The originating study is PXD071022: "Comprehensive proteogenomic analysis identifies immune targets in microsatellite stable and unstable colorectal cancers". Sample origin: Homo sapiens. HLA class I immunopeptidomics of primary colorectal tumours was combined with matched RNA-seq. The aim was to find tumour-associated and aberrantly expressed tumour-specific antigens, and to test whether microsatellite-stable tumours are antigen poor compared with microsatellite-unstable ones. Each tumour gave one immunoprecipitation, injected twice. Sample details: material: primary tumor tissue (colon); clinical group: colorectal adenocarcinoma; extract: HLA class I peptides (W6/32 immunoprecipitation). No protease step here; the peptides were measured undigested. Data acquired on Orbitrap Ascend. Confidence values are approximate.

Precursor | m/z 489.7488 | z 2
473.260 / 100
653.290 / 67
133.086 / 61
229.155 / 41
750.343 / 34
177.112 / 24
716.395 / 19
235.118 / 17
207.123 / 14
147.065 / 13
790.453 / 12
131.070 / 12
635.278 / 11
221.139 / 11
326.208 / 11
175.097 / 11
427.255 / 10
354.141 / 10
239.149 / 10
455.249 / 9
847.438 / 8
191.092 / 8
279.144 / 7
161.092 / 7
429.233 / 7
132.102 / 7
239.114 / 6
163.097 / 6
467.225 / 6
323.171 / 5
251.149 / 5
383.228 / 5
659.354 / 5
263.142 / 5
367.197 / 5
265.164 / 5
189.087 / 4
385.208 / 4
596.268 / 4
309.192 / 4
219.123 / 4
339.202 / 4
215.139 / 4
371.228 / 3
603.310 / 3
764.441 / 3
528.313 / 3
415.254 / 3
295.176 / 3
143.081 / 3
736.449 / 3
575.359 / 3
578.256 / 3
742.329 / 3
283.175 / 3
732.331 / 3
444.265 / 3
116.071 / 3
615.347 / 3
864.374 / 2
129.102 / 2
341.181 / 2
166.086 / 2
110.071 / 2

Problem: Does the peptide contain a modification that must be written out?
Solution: No, nothing to report.

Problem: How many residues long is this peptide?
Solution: Residue count: 9.

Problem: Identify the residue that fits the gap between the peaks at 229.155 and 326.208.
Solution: That is a gap of 97.053, so it matches proline (P) (residue mass 97.053).

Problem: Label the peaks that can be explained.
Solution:
- immonium H, 110.071
- y1, 132.102
- y2, 229.155
- b2, 239.114
- y3, 326.208
- b3, 354.141
- y4, 383.228
- b4, 467.225
- b5-H2O, 578.256
- b5, 596.268
- b6-H2O, 635.278
- b6, 653.290
- b7-H2O, 732.331
- b7, 750.343

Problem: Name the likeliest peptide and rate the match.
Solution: THDLEGPPL (99%)